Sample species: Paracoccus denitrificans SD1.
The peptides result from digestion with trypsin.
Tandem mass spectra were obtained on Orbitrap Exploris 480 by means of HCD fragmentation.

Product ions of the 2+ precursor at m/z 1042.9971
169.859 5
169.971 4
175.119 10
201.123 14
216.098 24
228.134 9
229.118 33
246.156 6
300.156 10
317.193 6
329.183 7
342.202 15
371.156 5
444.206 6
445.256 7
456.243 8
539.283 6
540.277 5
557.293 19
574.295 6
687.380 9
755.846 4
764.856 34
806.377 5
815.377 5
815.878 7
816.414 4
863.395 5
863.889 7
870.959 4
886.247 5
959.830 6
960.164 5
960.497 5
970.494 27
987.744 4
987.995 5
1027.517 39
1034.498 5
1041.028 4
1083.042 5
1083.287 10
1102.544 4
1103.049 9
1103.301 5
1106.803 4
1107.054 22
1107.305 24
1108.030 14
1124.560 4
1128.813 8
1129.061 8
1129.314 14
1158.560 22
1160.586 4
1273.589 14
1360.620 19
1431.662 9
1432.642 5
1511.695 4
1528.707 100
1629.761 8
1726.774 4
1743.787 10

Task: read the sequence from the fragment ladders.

Charge 2+ and m/z 1042.9971 put the neutral mass of the precursor at 2083.980 Da.

y series | from C-terminus | start H2O + H+ (19.018):
y1 175.119: +156.101 = R
y2 246.156: +71.037 = A
y3 317.193: +71.037 = A
y4 445.256: +128.063 = Q
y5 574.295: +129.039 = E
y6 687.380: +113.085 = L/I
y7 816.414: +129.034 = E
y9 970.494: +154.080 = a gap that may be G + P (this step gives no order)
y10 1027.517: +57.023 = G
y11 1158.560: +131.043 = M
y12 1273.589: +115.029 = D
y13 1360.620: +87.031 = S
y14 1431.662: +71.042 = A
y15 1528.707: +97.045 = P
y16 1629.761: +101.054 = T
y17 1743.787: +114.026 = N
Last y -> MH+ (whole peptide): 341.20 = an unassigned stretch

b ladder (N-terminus first), start = proton (1.007):
b2 229.118: +228.111 = a gap that may be D + L/I, or E + V, or M + P (this step gives no order)
b3 342.202: +113.084 = L/I
b4 456.243: +114.041 = N
b5 557.293: +101.050 = T
b(n) 1511.695: +954.402 = an unassigned stretch

Partial sequence: <228.111>LNTPASDMG<154.080>ELEQAAR. Each L may be isoleucine.

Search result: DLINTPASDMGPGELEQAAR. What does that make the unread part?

DL weighs 228.111, for the gap of 228.111.
PG weighs 154.074, for the gap of 154.080.
Whole peptide: calculated 2083.984 Da, measured 2083.980.

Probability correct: 0.99
Peak annotations:
y15 1528.707
y10 1027.517
y15^2 764.856
b2 229.118
y9 970.494
internal NT 216.098
y11 1158.560
b5 557.293
y13 1360.620
b3 342.202
a2 201.123
y12 1273.589
y17 1743.787
internal GEL 300.156
y1 175.119
y6 687.380
internal IN 228.134
y14 1431.662
y16 1629.761
b4 456.243
y17-NH3^2 863.889
y4 445.256
y16^2 13C 815.878
internal INT 329.183
y5 574.295
y3 317.193
y2 246.156
b5-H2O 539.283
precursor-NH3^2 1034.498
y17-H2O^2 863.395
y16^2 815.377
y16-H2O^2 806.377
internal PASD 371.156
y15-H2O^2 755.846
b15 1511.695
y7 816.414
y17-NH3 1726.774